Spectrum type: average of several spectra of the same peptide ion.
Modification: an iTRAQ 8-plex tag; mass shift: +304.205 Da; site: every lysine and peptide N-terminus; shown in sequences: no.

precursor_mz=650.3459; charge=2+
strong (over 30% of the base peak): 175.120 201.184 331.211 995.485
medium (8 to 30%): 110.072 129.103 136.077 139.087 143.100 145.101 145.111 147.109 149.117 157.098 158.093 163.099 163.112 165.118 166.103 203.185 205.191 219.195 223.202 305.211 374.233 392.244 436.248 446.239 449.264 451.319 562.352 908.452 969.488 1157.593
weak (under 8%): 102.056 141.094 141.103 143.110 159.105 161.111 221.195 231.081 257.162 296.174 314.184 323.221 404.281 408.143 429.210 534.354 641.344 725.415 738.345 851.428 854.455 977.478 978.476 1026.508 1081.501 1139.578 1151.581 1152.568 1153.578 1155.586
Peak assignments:
175.120  y1 +R
331.211  y3 +GV
446.239  y4 +D
738.345  y6 +YE
851.428  y7 +L
908.452  y8 +G
392.244  b1 +S
449.264  b2 +G
562.352  b3 +L
725.415  b4 +Y
854.455  b5 +E
969.488  b6 +D
1026.508  b7 +G
158.093  y1-NH3
257.162  y2-NH3
314.184  y3-NH3
429.210  y4-NH3
534.354  a3
641.344  prec-H2O²⁺
408.143  internal YED
102.056  imm(E)
136.077  imm(Y)
305.211  whole tag
Sequence: SGLYEDGVR
Reliability: firm
Elemental formula: C49[13C]7H90N15[15N]O19
Explained intensity: 42%
Backbone bonds with an ion: 8 of 8
Organism: Escherichia coli
Order not fixed by the main ion series: none

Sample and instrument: organism=Escherichia coli. Ions fragmented via HCD.